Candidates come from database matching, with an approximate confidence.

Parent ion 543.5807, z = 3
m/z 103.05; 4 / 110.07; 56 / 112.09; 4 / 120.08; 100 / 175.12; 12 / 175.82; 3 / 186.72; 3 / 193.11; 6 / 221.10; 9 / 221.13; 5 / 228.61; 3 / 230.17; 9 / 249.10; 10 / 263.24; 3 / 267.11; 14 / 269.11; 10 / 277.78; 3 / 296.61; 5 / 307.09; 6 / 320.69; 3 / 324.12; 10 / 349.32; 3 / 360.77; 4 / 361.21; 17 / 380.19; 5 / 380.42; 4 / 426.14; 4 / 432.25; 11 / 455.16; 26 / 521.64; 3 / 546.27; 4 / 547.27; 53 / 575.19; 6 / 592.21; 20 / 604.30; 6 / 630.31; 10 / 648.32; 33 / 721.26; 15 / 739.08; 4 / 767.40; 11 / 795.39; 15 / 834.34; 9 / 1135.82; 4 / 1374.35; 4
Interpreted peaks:
175.12	y1+
324.12	y2+
455.16	y3+
592.21	y4+
296.61	y4++
721.26	y5+
834.34	y6+
361.21	b1+
432.25	b2+
547.27	b3+
648.32	b4+
795.39	b5+
307.09	y2-NH3+
575.19	y4-NH3+
630.31	b4-H2O+
767.40	a5+
249.10	int. EH-H2O
267.11	int. EH
269.11	int. HM
380.19	int. LEH
110.07	imm. H
112.09	imm. R-NH3
120.08	imm. F
230.17	cleaved tag
Peptide call: (tmt)-MADTFLEHMC(mmts)R (0.99)
PTMs: a TMT 6/10/11-plex tag on the N-terminus and methylthio (MMTS) blocking on C10 | Elemental formula: C65[13C]4H110N17[15N]O19S4 | Matched intensity: 85% | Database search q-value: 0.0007 | Precursor neutral mass: 1627.720 Da

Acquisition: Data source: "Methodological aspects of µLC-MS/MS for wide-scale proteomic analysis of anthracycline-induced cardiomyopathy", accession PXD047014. Material from Oryctolagus cuniculus was analysed. Conditions of this sample: strain: New Zealand White; material: left ventricular myocardium; tmt channels: daunorubicin-treated and saline control, 3 animals each. For digestion, trypsin was used. Instrument: Q Exactive (fragmentation by HCD).